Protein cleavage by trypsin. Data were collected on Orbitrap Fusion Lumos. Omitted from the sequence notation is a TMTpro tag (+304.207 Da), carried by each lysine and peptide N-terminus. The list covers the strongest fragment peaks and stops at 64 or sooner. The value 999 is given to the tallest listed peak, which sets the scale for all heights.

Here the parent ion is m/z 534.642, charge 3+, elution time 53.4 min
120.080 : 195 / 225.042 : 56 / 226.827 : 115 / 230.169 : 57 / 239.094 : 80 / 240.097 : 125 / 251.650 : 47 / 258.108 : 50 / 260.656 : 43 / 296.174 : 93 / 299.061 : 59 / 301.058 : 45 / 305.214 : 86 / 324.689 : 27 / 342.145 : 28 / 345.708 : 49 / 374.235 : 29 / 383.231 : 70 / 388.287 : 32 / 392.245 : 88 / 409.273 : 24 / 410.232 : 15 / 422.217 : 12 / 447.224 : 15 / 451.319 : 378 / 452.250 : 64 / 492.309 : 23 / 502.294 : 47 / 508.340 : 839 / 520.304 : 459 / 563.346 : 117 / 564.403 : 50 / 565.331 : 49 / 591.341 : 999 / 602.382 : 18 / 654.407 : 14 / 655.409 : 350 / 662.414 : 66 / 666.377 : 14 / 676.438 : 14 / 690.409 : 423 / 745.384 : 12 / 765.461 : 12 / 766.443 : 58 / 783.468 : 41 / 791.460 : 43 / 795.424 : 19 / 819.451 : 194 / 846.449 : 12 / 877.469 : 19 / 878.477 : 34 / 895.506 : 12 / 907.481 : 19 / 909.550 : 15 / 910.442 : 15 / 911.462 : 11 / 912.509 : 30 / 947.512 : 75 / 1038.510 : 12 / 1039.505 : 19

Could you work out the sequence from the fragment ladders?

The precursor m/z of 534.642 at charge 3+ translates to a neutral mass of 1600.904 Da.

y series read C-terminus first; origin at water plus a proton (19.018):
y1 451.319: +432.301 = K(+304.21)
y2 508.340: +57.021 = G
y3 655.409: +147.069 = F
y4 783.468: +128.059 = Q
y5 912.509: +129.041 = E
Gap from the last y ion to MH+: 689.40 = a gap, not read here

The b series goes from the N-terminus, and its starting value is a proton (1.007):
b1 392.245: +391.238 = S with the terminal +304.21
b2 520.304: +128.059 = Q
b3 591.341: +71.037 = A
b4 690.409: +99.068 = V
b5 819.451: +129.042 = E
b6 947.512: +128.061 = Q
Step from the last b ion to MH+ less water: 636.39 = a gap, not read here

Sequence matched: SQAVEQFGK (theoretical mass 1600.907 Da).

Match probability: 99%
Labelled peaks: imm(F) at 120.080; int. EQ-H2O at 240.097; int. EQ at 258.108; cleaved tag at 305.214; b1+ at 392.245; y1+ at 451.319; a2+ at 492.309; b2-H2O+ at 502.294; y2+ at 508.340; b2+ at 520.304; a3+ at 563.346; b3+ at 591.341; y3+ at 655.409; a4+ at 662.414; b4+ at 690.409; y4-H2O+ at 765.461; y4-NH3+ at 766.443; y4+ at 783.468; a5+ at 791.460; b5+ at 819.451; y5+ at 912.509; b6+ at 947.512